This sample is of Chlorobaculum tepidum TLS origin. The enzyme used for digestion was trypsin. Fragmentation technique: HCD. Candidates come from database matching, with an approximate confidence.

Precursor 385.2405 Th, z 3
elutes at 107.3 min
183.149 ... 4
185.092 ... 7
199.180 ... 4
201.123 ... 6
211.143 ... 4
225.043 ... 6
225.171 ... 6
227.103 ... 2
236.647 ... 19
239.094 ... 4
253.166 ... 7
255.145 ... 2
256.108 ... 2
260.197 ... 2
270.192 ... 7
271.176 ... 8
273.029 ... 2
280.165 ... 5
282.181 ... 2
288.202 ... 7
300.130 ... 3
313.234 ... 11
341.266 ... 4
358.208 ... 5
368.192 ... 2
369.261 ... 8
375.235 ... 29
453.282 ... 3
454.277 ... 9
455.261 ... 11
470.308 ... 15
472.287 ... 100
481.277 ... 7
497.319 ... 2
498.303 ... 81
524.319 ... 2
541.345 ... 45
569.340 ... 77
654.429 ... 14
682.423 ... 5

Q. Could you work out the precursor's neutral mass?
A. Neutral mass = 3 × (m/z − 1.00728) = 1152.700 Da.

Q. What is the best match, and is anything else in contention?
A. RIVEALPSIR
Confidence: near certain, 99%
Also possible: none close

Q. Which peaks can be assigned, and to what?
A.
- y2 +IR, 288.20
- y3 +S, 375.24
- y4 +P, 472.29
- y4++, 236.65
- b2 +RI, 270.19
- b3 +V, 369.26
- b4 +E, 498.30
- b5 +A, 569.34
- b6 +L, 682.42
- y2-NH3, 271.18
- y3-NH3, 358.21
- y4-H2O, 454.28
- y4-NH3, 455.26
- b2-NH3, 253.17
- b4-NH3, 481.28
- a3, 341.27
- a4, 470.31
- a5, 541.35
- a6, 654.43
- LP-CO internal, 183.15
- PS internal, 185.09
- SI internal, 201.12
- LP internal, 211.14
- ALP internal, 282.18